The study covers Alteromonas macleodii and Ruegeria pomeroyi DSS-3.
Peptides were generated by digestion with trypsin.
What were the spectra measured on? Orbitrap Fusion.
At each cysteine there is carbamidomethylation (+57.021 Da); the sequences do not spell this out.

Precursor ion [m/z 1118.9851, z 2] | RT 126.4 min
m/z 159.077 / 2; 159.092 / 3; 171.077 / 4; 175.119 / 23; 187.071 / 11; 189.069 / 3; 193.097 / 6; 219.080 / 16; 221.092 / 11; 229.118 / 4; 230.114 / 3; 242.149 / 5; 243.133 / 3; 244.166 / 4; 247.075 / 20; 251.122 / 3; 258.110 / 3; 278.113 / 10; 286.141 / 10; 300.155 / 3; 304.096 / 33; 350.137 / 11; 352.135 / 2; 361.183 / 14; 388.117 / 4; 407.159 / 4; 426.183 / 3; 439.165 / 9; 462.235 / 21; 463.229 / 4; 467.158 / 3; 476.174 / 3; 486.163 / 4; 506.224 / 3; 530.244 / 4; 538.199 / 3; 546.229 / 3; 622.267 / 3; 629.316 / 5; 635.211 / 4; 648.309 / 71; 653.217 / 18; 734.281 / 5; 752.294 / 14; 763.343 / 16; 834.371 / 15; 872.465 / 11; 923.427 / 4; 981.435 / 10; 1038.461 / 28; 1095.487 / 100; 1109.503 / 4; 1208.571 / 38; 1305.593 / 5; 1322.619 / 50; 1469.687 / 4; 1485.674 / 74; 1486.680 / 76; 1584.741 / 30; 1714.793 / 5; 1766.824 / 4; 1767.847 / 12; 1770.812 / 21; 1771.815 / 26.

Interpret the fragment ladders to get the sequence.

Precursor at m/z 1118.9851 and 2+, hence neutral mass 2235.956 Da.

From a start of water plus a proton (19.018), the y ions read from the C-terminal end:
y1 175.119: +156.101 = R
y(n) 361.183: +186.064 = a gap, perhaps W, or A + D, or E + G
y(n) 462.235: +101.052 = T
y(n) 648.309: +186.074 = W
y(n) 763.343: +115.034 = D
y(n) 834.371: +71.028 = A
y(n) 981.435: +147.064 = F
y(n) 1038.461: +57.026 = G
y(n) 1095.487: +57.026 = G
y(n) 1208.571: +113.084 = L/I
y(n) 1322.619: +114.048 = N
y(n) 1485.674: +163.055 = Y
y(n) 1584.741: +99.067 = V
y(n) 1770.812: +186.071 = a gap, perhaps W, or A + D, or E + G
From the last y ion to the intact peptide (MH+): 466.15 = a gap, not read here

b series, read from the N-terminus, beginning at a proton (1.007):
b2 247.075: +246.068 = a gap, perhaps D + M
b3 304.096: +57.021 = G
b4 467.158: +163.062 = Y
b6 653.217: +186.059 = a gap, perhaps A + D, or E + G
b7 752.294: +99.077 = V

These steps get as far as (246.068 Da)GY(186.059 Da)VYNLGGFADWT(186.064 Da)R, leaving the gaps open. L is written for L/I.

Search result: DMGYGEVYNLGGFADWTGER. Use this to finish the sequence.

Gap 246.068 -> DM (246.067)
Gap 186.059 -> GE (186.064)
Gap 186.064 -> GE (186.064)
Total: 2235.953 Da calculated, 2235.956 Da from the precursor.

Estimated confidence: confident, 99%
What each peak is: {"175.12": "y1 +R", "361.18": "y3 +GE", "462.24": "y4 +T", "648.31": "y5 +W", "763.34": "y6 +D", "834.37": "y7 +A", "981.44": "y8 +F", "1038.46": "y9 +G", "1095.49": "y10 +G", "1208.57": "y11 +L", "1322.62": "y12 +N", "1485.67": "y13 +Y", "1584.74": "y14 +V", "1770.81": "y16 +GE", "247.08": "b2 +DM", "304.10": "b3 +G", "467.16": "b4 +Y", "653.22": "b6 +GE", "752.29": "b7 +V", "1305.59": "y12-NH3", "635.21": "b6-H2O", "734.28": "b7-H2O", "219.08": "a2", "439.17": "a4", "159.08": "internal TG", "187.07": "internal GE", "189.07": "internal MG", "193.10": "internal GY-CO", "221.09": "internal GY", "229.12": "internal EV", "278.11": "internal YN", "286.14": "internal GEV", "350.14": "internal YGE", "352.14": "internal MGY", "407.16": "internal GYGE", "506.22": "internal EVYN", "159.09": "imm W", "1486.68": "y13 13C", "1771.82": "y16 13C"}